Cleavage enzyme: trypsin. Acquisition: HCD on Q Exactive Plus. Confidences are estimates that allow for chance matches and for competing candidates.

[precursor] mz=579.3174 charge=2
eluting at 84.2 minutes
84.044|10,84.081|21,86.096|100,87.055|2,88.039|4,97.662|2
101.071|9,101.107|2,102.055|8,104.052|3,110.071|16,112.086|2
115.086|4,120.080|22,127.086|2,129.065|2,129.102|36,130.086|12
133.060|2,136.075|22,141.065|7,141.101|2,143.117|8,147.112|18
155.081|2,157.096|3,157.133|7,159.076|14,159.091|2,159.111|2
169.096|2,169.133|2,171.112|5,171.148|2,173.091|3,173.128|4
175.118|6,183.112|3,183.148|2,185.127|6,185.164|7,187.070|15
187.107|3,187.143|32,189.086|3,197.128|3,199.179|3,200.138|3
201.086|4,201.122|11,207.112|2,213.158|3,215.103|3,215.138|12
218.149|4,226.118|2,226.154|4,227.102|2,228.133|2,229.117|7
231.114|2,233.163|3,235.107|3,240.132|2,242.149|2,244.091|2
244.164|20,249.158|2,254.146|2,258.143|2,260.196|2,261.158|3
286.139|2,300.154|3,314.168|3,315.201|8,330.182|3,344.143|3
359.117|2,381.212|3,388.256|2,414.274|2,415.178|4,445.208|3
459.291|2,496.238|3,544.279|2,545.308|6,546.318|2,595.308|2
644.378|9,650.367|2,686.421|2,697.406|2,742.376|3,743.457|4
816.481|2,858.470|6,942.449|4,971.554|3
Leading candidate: ADIDVVMVAPK
Estimated confidence: leaning, 70%
Competing matches: ADLDVVMVAPK [doubtful, 30%]
Precursor neutral mass: 1156.620 Da
Fragment annotation (best match): [(147.112, "y1"), (244.164, "y2"), (315.201, "y3"), (545.308, "y5"), (644.378, "y6"), (858.470, "y8"), (971.554, "y9"), (187.070, "b2"), (300.154, "b3"), (415.178, "b4"), (129.102, "y1-H2O"), (130.086, "y1-NH3"), (226.154, "y2-H2O"), (496.238, "b5-H2O"), (595.308, "b6-H2O"), (159.076, "a2"), (314.168, "internal DVV"), (330.182, "internal VVM"), (344.143, "internal DID"), (445.208, "internal DVVM"), (84.081, "imm K-NH3"), (86.096, "imm L/I"), (88.039, "imm D"), (101.107, "imm K"), (104.052, "imm M")]